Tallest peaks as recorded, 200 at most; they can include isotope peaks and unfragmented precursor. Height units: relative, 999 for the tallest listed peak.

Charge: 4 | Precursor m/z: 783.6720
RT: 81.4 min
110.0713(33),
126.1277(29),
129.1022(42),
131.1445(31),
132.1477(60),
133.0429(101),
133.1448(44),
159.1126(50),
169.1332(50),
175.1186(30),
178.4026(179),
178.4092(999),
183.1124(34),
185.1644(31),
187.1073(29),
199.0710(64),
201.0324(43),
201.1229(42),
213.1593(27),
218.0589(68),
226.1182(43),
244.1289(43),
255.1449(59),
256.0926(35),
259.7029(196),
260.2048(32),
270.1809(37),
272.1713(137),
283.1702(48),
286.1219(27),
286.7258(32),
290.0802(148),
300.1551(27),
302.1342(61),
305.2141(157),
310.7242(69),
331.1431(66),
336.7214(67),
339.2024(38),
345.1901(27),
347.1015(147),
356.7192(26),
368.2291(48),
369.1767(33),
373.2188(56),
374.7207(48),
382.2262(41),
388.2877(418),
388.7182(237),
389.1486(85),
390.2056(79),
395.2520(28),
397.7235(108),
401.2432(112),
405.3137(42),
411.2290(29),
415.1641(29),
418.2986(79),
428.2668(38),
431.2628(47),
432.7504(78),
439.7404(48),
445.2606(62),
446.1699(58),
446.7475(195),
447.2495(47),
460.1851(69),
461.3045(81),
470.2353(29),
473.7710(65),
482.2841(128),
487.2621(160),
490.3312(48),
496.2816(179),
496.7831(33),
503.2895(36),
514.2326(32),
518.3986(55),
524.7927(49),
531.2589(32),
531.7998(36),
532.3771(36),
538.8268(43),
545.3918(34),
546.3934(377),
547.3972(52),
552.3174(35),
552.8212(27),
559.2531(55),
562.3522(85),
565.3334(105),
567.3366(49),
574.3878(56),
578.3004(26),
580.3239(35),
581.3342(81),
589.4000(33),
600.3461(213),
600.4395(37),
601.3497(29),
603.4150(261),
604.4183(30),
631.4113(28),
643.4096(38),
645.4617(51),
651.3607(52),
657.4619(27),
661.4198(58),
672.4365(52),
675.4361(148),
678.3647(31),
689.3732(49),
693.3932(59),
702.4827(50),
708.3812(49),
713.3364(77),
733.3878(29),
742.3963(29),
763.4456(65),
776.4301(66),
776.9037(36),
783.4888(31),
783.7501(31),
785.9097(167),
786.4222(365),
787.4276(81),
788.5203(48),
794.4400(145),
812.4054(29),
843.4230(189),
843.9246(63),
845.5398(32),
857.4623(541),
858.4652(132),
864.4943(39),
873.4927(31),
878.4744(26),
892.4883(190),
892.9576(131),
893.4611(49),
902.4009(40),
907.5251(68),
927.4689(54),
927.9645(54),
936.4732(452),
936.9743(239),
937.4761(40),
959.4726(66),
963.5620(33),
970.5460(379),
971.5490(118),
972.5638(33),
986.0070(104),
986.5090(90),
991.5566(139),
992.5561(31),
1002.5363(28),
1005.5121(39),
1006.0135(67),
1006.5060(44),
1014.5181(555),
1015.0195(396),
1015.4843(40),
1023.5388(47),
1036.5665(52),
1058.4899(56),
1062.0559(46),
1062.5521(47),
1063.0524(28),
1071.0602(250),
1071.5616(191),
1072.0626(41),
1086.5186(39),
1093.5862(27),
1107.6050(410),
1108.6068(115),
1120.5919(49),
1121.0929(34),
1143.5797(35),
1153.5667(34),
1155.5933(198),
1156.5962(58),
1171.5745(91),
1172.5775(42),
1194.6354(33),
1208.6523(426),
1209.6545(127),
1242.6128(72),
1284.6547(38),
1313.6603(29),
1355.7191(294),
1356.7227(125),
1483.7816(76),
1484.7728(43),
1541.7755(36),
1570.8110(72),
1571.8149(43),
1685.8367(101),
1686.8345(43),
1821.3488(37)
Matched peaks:
imm. H: 110.0713
reporter: 126.1277
reporter: 131.1445
reporter: 132.1477
imm. C(cam): 133.0429
reporter: 133.1448
int VS-CO: 159.1126
y1: 175.1186
int VL-CO: 185.1644
int VS: 187.1073
int VL: 213.1593
int GC(cam): 218.0589
int GVS-H2O: 226.1182
int GVS: 244.1289
y2-NH3: 255.1449
int VLG: 270.1809
y2: 272.1713
int C(cam)E: 290.0802
int SVD: 302.1342
intact tag: 305.2141
int LGC(cam): 331.1431
int GC(cam)E: 347.1015
y3: 373.2188
b4++: 382.2262
int C(cam)EV: 389.1486
a1: 405.3137
int GC(cam)EV: 446.1699
b5++: 446.7475
b5++ M+1: 447.2495
int LGC(cam)E: 460.1851
y4-NH3: 470.2353
y4: 487.2621
b6++: 496.2816
b6++ M+1: 496.7831
a2: 518.3986
b2: 546.3934
b2 M+1: 547.3972
b8++: 581.3342
y5: 600.3461
y5 M+1: 601.3497
b3: 603.4150
b3 M+1: 604.4183
y11++: 678.3647
y12-H2O++: 733.3878
y12++: 742.3963
b4: 763.4456
y13-H2O++: 776.9037
y13++: 785.9097
y6: 786.4222
y6 M+1: 787.4276
y14++: 843.4230
y14++ M+1: 843.9246
y7: 857.4623
y7 M+1: 858.4652
a5: 864.4943
b5: 892.4883
y15++: 892.9576
y15++ M+1: 893.4611
y16-H2O++: 927.4689
y16-H2O++ M+1: 927.9645
y16++: 936.4732
y16++ M+1: 936.9743
y16++ M+2: 937.4761
a6: 963.5620
y8: 970.5460
y8 M+1: 971.5490
y17++: 986.0070
y17++ M+1: 986.5090
b6: 991.5566
b6 M+1: 992.5561
y18-H2O++: 1005.5121
y18-NH3++: 1006.0135
y18++: 1014.5181
y18++ M+1: 1015.0195
y19-H2O++: 1062.0559
y19-H2O++ M+1: 1062.5521
y19-H2O++ M+2: 1063.0524
y19++: 1071.0602
y19++ M+1: 1071.5616
y19++ M+2: 1072.0626
y9: 1107.6050
y9 M+1: 1108.6068
y20++: 1120.5919
y20++ M+1: 1121.0929
y10: 1208.6523
y10 M+1: 1209.6545
y11: 1355.7191
y11 M+1: 1356.7227
y12: 1483.7816
y12 M+1: 1484.7728
y13: 1570.8110
y13 M+1: 1571.8149
y14: 1685.8367
y14 M+1: 1686.8345
ID: K(tmtpro)LGC(cam)EVLGVSVDSQFTHLAWINTPR, probability 0.99
Modified residues: a TMTpro tag on K1 and carbamidomethylation on C4; Cleavages seen: 23 of 24; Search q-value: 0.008; Source protein: Peroxiredoxin-2 (PRDX2, P32119); Residues: 67-91; Taxon: Homo sapiens; Measured neutral mass: 3130.659 Da; Order taken from the database: K1-L2

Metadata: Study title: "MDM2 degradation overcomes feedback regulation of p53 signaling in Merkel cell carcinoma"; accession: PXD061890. Origin (species): Homo sapiens. The protein sample was treated with trypsin for digestion. Spectra from Orbitrap Fusion Lumos, fragmentation method HCD.